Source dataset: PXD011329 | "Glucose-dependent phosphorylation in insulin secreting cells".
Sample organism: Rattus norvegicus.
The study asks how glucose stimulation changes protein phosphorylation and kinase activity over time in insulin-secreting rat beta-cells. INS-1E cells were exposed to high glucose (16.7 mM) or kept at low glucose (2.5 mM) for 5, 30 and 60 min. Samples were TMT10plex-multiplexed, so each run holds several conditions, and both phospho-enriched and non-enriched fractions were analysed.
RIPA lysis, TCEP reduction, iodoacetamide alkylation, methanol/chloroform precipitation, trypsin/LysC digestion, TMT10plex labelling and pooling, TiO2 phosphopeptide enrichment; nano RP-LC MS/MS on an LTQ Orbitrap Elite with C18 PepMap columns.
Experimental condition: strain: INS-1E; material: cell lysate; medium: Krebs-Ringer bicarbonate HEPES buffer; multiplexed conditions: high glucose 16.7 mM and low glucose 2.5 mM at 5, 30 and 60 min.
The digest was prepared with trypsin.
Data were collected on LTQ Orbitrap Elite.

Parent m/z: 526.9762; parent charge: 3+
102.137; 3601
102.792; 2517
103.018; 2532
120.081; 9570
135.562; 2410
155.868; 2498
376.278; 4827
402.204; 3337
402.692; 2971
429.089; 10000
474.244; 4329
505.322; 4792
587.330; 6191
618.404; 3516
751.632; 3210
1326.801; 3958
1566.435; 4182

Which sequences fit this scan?
[TMT6plex]-EDILNFLEK[TMT6plex] [99%]

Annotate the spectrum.
y1: 376.278
y2: 505.322
y3: 618.404
b2: 474.244
b3: 587.330
imm F: 120.081

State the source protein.
Dihydrolipoamide acetyltransferase component of pyruvate dehydrogenase complex (Dbt, F7EMY8), residues 203 to 211.

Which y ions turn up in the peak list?
y1, y2 and y3.

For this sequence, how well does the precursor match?
Theory gives m/z 526.9763; the error is then -0.2 ppm.

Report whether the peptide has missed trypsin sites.
Missed sites: 0.